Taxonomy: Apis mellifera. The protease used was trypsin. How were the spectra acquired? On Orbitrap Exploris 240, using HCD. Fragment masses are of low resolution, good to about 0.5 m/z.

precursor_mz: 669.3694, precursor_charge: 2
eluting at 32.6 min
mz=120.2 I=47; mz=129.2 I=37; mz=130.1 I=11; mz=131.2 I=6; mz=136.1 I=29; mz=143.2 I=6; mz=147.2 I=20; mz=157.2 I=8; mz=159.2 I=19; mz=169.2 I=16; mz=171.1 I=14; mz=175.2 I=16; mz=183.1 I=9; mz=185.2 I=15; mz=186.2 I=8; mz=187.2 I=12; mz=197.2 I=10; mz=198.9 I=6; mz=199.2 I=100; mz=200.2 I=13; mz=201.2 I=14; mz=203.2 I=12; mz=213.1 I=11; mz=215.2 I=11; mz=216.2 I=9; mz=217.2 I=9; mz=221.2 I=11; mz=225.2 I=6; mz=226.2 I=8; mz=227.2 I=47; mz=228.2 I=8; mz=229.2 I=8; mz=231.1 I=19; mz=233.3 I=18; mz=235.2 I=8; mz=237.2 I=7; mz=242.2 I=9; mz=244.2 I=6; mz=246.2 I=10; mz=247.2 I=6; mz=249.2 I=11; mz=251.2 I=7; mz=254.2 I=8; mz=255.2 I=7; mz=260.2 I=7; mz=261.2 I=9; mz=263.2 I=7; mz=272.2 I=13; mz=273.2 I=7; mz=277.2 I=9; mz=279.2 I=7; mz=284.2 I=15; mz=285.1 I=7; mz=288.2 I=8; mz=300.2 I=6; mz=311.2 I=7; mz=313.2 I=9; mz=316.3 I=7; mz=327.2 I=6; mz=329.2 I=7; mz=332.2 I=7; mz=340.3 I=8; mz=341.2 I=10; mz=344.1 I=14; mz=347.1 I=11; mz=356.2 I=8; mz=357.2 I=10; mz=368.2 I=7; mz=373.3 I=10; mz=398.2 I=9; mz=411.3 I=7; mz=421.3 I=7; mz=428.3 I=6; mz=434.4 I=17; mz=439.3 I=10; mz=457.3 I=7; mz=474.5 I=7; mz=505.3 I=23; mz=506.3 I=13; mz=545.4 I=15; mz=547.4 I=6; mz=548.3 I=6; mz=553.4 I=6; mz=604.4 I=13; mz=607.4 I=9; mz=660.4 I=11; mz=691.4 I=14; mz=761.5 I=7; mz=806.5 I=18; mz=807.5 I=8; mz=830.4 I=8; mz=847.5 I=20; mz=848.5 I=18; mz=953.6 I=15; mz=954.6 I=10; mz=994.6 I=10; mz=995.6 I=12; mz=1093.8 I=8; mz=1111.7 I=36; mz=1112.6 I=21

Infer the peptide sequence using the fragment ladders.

Neutral precursor mass: 1336.724 Da, from m/z 669.3694 at charge 2+.

y ladder (C-terminus first), start = water + proton (19.018):
y1 147.2: +128.2 = K/Q
y2 246.2: +99.0 = V
y3 347.1: +100.9 = T
y4 434.4: +87.3 = S
y5 505.3: +70.9 = A
y6 604.4: +99.1 = V
y7 691.4: +87.0 = S
y8 806.5: +115.1 = D
y9 953.6: +147.1 = F
y11 1111.7: +158.1 = a gap that may be A + S, or G + T (this step gives no order)
Mass difference, last y ion to MH+: 226.0 = a gap that may be E + P, or L/I + L/I (this step gives no order)

b ladder, starting at 1.007 for a proton, read from the N-terminus:
b2 227.2: +226.2 = a gap that may be E + P, or L/I + L/I (this step gives no order)
b3 284.2: +57.0 = G

Given the precursor mass, the b ion at 284.2 and the y ion at 953.6 break bonds that are 100.9 apart: T

The steps fix [226.2]GTFDSVASTV(K/Q), where a mass stands for residues that they leave open.

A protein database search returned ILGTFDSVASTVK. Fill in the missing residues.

IL accounts for the 226.2 gap (calc. 226.168).
Peptide mass: 1336.724 Da (calculated).

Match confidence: 99%
Ion assignments: a(2) 199.2; imm(F) 120.2; b(2) 227.2; y(1)-H2O 129.2; y(11) 1111.7; y(5) 505.3; y(11) isotope 1112.6; y(1) 147.2; y(8) 806.5; y(4) 434.4; b(3) 284.2; y(9) 953.6; y(7) 691.4; y(6) 604.4; precursor-H2O^2+ 660.4; y(3) 347.1; a(4) 357.2; y(2) 246.2; y(9) isotope 954.6; y(2)-NH3 229.2; y(8) isotope 807.5; y(3)-H2O 329.2